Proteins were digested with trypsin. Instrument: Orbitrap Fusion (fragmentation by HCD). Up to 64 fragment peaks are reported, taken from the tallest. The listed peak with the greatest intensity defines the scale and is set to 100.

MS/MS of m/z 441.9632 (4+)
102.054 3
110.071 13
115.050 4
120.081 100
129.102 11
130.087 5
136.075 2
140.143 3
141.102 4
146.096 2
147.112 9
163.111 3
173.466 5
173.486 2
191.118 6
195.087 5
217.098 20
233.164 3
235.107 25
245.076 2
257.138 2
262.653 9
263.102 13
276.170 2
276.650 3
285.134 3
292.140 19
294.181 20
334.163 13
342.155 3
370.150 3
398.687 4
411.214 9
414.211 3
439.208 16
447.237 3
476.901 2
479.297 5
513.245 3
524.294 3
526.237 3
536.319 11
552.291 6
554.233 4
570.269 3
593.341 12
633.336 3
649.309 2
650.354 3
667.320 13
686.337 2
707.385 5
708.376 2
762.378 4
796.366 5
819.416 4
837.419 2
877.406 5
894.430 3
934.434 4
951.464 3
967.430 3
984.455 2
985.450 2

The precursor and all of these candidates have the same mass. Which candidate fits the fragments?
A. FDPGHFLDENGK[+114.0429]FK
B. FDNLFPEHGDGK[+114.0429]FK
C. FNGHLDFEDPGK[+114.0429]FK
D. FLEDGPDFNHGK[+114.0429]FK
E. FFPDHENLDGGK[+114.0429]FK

FDPGHFLDENGK[+114.0429]FK, option A.

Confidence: confident, 98%
Interpreted peaks:
- 102.054: imm. E
- 110.071: imm. H
- 120.081: imm. F
- 129.102: y_1-H2O
- 130.087: y_1-NH3
- 147.112: y_1
- 195.087: GH internal
- 235.107: a_2
- 245.076: DE internal
- 257.138: HF-CO internal
- 263.102: b_2
- 276.170: y_2-H2O
- 285.134: HF internal
- 292.140: PGH internal
- 294.181: y_2
- 342.155: b_6-H2O²⁺
- 398.687: b_7-H2O²⁺
- 414.211: NGK[+114.0429] internal
- 439.208: PGHF internal
- 447.237: GK[+114.0429]F internal
- 513.245: HFLD internal
- 526.237: a_5
- 536.319: y_3
- 552.291: PGHFL internal
- 554.233: b_5
- 593.341: y_4
- 667.320: PGHFLD internal
- 707.385: y_5
- 796.366: b_7-H2O
- 934.434: y_7-NH3
- 951.464: y_7